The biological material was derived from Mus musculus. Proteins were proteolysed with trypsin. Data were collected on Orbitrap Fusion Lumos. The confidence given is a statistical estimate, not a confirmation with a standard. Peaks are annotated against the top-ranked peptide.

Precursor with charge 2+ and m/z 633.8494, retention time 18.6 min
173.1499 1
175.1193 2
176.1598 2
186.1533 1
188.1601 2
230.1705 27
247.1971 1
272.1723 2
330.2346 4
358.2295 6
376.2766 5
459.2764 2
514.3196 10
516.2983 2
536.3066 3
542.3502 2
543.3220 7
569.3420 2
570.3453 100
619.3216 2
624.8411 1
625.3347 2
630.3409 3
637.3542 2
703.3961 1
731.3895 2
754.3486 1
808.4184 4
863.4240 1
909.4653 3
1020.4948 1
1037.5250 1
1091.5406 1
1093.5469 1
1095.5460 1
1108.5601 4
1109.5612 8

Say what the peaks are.
y1 +K[+229.1629] 376.28 | y2 +C[+57.0215] 536.31 | y3 +T 637.35 | y5 +GN 808.42 | y6 +T 909.47 | b1 +[+229.1629]-Q 358.23 | b2 +T 459.28 | b3 +G 516.30 | b4 +N 630.34 | b5 +T 731.39 | a1 330.23 | a5 703.40 | precursor-H2O(2+) 624.84 | precursor-NH3(2+) 625.33 | whole tag 230.17

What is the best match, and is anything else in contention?
[+229.1629]-QTGNTC[+57.0215]K[+229.1629] [0.99]

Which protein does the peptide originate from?
Synaptophysin (Syp, Q62277), residues 186 to 192.